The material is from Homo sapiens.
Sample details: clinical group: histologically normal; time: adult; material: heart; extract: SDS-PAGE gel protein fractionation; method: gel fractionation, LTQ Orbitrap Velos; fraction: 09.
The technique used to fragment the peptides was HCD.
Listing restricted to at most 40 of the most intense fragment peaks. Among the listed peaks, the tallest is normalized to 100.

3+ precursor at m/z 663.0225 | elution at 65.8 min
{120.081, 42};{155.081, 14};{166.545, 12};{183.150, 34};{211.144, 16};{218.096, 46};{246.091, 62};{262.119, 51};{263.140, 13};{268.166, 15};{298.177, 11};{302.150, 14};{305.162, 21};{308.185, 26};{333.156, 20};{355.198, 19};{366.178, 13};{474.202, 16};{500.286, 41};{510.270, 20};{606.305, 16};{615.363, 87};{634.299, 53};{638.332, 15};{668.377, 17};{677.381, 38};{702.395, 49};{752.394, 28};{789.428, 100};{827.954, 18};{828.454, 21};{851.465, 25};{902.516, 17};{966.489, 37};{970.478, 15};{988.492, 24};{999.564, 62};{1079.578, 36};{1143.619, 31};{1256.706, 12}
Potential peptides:
- FGGAPGFPLGSPLSSPVFPR | 0.99
Modified residues: none
Theoretical neutral mass: 1986.0363 Da
Bond coverage: 10 of 19
Measured neutral mass: 1986.046 Da
Residues whose order the peaks leave open: F1-G3, P5-F7, G10-S11, P16-R20
Ions assigned:
615.363	y5
308.185	y5 2+
702.395	y6
789.428	y7
902.516	y8
999.564	y9
500.286	y9 2+
1143.619	y11
1256.706	y12
677.381	y13 2+
827.954	y16 2+
262.119	b3
333.156	b4
634.299	b7
988.492	b11
668.377	y13-H2O 2+
970.478	b11-H2O
305.162	a4
606.305	a7
155.081	internal PG
183.150	internal PL-CO
211.144	internal PL
268.166	internal PLG
298.177	internal SPL
302.150	internal PGF
355.198	internal PLGS
120.081	imm F
828.454	y16 2+ 13C